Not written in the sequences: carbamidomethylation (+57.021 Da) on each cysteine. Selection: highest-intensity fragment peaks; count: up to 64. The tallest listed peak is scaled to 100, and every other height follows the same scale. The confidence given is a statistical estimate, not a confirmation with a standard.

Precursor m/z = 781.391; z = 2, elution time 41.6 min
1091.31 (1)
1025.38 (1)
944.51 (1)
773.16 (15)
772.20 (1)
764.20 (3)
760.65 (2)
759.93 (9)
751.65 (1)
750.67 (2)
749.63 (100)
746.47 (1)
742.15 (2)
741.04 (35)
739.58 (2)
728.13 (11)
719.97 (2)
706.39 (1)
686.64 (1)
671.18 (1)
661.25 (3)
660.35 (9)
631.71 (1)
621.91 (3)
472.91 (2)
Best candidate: (carb)-M(ox)EISELNRNIQR (40%); alternatively something else (60%)
Fragment ions: 621.91 y10^2

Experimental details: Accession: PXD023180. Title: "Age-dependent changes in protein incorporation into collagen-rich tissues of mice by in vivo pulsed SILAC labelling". Organism(s): Mus musculus. The sample: treatment: pulsed SILAC heavy lysine diet. Proteins were digested with trypsin. The method of fragmentation was CID. Low-resolution MS/MS; allow 0.5 m/z on fragment masses.